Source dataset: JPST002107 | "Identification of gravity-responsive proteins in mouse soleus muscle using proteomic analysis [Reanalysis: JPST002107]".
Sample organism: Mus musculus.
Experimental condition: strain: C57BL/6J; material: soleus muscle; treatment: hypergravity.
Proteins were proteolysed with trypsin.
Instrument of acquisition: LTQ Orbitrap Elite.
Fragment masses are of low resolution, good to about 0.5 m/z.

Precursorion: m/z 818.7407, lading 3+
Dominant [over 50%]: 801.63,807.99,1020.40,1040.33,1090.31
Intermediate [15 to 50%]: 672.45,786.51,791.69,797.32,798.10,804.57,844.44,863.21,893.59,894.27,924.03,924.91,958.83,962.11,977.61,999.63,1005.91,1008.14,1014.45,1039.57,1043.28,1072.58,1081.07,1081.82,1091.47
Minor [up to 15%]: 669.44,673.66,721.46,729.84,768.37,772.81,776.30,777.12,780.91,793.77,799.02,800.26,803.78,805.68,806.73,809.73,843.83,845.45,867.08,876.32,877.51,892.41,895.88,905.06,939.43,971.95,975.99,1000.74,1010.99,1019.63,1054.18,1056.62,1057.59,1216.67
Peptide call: M[Oxidation]QTYEVDLNKC[Carbamidomethyl]GPMVLDALIK [confident, 99%]
Formula: C106H176N26O34S3
Theoretical neutral mass: 2453.2004 Da
Error: -0.1 ppm
Intensity explained: 19%
Backbone bonds with an ion: 10 of 20
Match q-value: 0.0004
Protein: Succinate dehydrogenase [ubiquinone] iron-sulfur subunit, mitochondrial (Sdhb, Q9CQA3)
Residues: 60-80
Taxon: Mus musculus
Neutral mass: 2453.200 Da
Matched peaks: y19++ = 1090.31; y14++ = 786.51; y18++ or y10-NH3+ = 1039.57; y16++ = 893.59; y9+ = 999.63; b17++ = 1005.91; y6+ = 672.45; y9+ isotope = 1000.74; y11+ = 1216.67; y10+ = 1056.62; b6+ = 768.37; y13++ = 729.84